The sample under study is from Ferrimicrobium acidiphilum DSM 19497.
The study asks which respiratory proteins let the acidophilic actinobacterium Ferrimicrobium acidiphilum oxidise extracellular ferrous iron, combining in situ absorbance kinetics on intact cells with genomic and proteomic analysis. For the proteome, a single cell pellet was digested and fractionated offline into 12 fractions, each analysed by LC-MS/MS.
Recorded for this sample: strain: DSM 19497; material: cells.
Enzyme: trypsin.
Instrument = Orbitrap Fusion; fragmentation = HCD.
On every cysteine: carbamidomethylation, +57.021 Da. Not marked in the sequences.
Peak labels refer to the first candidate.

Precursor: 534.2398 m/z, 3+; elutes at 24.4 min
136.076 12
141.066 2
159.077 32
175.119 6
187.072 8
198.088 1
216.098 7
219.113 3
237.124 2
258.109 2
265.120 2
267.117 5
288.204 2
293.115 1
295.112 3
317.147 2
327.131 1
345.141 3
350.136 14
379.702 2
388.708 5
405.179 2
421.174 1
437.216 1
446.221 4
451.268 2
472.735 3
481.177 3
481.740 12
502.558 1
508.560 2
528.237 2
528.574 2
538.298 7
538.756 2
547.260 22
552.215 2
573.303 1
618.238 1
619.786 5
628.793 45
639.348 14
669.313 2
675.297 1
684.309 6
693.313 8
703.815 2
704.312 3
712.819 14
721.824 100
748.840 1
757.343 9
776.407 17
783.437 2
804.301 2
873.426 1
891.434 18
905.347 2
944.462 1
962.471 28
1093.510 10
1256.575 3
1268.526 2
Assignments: 175.119 is y1 +R, 288.204 is y2 +I, 451.268 is y3 +Y, 538.298 is y4 +S, 639.348 is y5 +T, 776.407 is y6 +H, 388.708 is y6^2, 891.434 is y7 +D, 446.221 is y7^2, 962.471 is y8 +A, 481.740 is y8^2, 1093.510 is y9 +M, 547.260 is y9^2, 1256.575 is y10 +Y, 628.793 is y10^2, 693.313 is y11^2 +E, 721.824 is y12^2 +G, 757.343 is y13^2 +A, 159.077 is b2 +SA, 216.098 is b3 +G, 345.141 is b4 +E, 379.702 is y6-H2O^2, 873.426 is y7-H2O, 437.216 is y7-H2O^2, 944.462 is y8-H2O, 472.735 is y8-H2O^2, 619.786 is y10-H2O^2, 684.309 is y11-H2O^2, 712.819 is y12-H2O^2, 141.066 is b2-H2O, 198.088 is b3-H2O, 327.131 is b4-H2O, 317.147 is a4, 528.237 is prec-H2O^3, 187.072 is internal GE, 258.109 is internal AGE, 265.120 is internal EY-CO, 267.117 is internal YM-CO, 293.115 is internal EY, 295.112 is internal YM, 350.136 is internal GEY, 421.174 is internal AGEY, 481.177 is internal GEYM, 136.076 is Y immonium, 528.574 is prec-H2O^3 13C
Candidate: SAGEYMADHTSYIR
Estimated confidence: 0.99
Modifications: none
Chemical formula: C68H101N19O24S
Monoisotopic mass: 1599.6988 Da
Intensity explained: 93%
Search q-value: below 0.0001
Taxon: Ferrimicrobium acidiphilum